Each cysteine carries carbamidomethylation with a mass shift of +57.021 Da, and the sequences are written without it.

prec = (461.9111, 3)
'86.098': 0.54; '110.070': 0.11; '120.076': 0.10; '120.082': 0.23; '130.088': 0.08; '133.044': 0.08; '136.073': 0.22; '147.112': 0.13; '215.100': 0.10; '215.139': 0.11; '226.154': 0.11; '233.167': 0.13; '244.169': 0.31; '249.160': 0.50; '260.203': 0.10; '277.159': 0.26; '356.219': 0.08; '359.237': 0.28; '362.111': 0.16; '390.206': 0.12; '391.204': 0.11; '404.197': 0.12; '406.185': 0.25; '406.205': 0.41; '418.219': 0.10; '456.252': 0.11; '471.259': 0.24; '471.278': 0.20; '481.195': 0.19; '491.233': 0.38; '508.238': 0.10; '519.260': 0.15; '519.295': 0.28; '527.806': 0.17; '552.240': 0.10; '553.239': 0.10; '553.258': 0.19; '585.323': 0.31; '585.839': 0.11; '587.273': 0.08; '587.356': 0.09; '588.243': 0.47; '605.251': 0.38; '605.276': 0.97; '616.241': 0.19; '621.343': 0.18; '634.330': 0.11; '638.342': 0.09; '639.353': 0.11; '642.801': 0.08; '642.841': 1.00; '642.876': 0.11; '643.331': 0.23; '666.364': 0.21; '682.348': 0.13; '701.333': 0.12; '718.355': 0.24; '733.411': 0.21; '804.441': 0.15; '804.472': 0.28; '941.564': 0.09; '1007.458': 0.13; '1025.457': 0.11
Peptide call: VDDIHAICSLLK, probability 0.98
Calculated monoisotopic mass: 1382.7228 Da
Precursor error: -8.2 ppm
Cleavages seen: 6 of 11
Protein match: Rac GTPase-activating protein 1 (RACGAP1, Q9H0H5)
Residues: 412-423
Protein's organism: Homo sapiens
Precursor neutral mass: 1382.711 Da
Ion assignments:
* 86.098 = imm L/I
* 110.070 = imm H
* 130.088 = y1-NH3
* 133.044 = imm C(cam)
* 147.112 = y1
* 215.100 = b2
* 471.259 = y8^2+
* 519.295 = y9-NH3^2+
* 527.806 = y9^2+
* 585.323 = y10^2+
* 634.330 = y11-NH3^2+
* 642.841 = y11^2+
* 804.472 = y7

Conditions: Derived from Homo sapiens. Tryptic peptides from 4 µg cell lysate, injected onto 2 m monolithic silica C18 capillary column (100 µm i.d.), 8 h gradient at 500 nL/min, TripleTOF 5600. Sample conditions: material: induced pluripotent stem cells; strain: 32R1-P32. Proteins were digested with trypsin. Measurements were performed with TripleTOF 5600 as the instrument.